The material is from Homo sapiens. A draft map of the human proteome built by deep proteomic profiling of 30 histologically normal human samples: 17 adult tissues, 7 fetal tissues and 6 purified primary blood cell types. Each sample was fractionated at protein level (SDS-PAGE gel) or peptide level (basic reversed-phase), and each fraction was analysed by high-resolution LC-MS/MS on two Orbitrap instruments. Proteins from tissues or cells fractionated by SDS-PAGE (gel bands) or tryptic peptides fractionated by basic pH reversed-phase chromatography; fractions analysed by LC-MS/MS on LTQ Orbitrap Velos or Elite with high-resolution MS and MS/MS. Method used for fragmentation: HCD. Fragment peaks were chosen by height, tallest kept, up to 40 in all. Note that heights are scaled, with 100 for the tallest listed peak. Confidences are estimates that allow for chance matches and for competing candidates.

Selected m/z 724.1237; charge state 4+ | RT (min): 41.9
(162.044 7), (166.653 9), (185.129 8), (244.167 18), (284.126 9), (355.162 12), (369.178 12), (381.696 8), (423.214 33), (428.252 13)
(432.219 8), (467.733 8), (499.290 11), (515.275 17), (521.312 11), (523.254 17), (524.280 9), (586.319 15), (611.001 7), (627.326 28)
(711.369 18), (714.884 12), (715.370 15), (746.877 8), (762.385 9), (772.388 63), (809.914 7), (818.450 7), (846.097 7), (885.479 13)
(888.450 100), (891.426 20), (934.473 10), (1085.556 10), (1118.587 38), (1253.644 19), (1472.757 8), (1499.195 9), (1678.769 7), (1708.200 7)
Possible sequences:
#1 LAPAPAPAEATGAPGEAPAPAAELGESAPSPK, high
Modifications: none
Chemical formula: C127H201N33O44
Theoretical neutral mass: 2892.4505 Da
Error: +5.2 ppm
Explained intensity: 69%
Cleavages seen: 14 of 31
From protein: Myosin-binding protein C, cardiac-type (MYBPC3, Q14896)
Residues: 104-135
Order taken from the database: L1-A2, P3-A6, P7-E9, A10-A13, P14-A17, P18-A19, P20-A21, A22-E23, P29-S30, P31-K32
Peak labels:
(162.044 7) = ?, (166.653 9) = ?, (185.129 8) = b2, (244.167 18) = y2, (284.126 9) = PGE internal, (355.162 12) = APGE internal, (369.178 12) = APAE internal, (381.696 8) = ?, (423.214 33) = ?, (428.252 13) = y4
(432.219 8) = ?, (467.733 8) = ?, (499.290 11) = y5, (515.275 17) = ?, (521.312 11) = b6, (523.254 17) = PGEAPA internal, (524.280 9) = ?, (586.319 15) = y6, (611.001 7) = ?, (627.326 28) = y13++
(711.369 18) = y15++, (714.884 12) = ?, (715.370 15) = y7, (746.877 8) = ?, (762.385 9) = ?, (772.388 63) = y8, (809.914 7) = ?, (818.450 7) = b9, (846.097 7) = ?, (885.479 13) = y9
(888.450 100) = y19++, (891.426 20) = ?, (934.473 10) = ?, (1085.556 10) = y11, (1118.587 38) = b13, (1253.644 19) = y13, (1472.757 8) = b17, (1499.195 9) = ?, (1678.769 7) = ?, (1708.200 7) = ?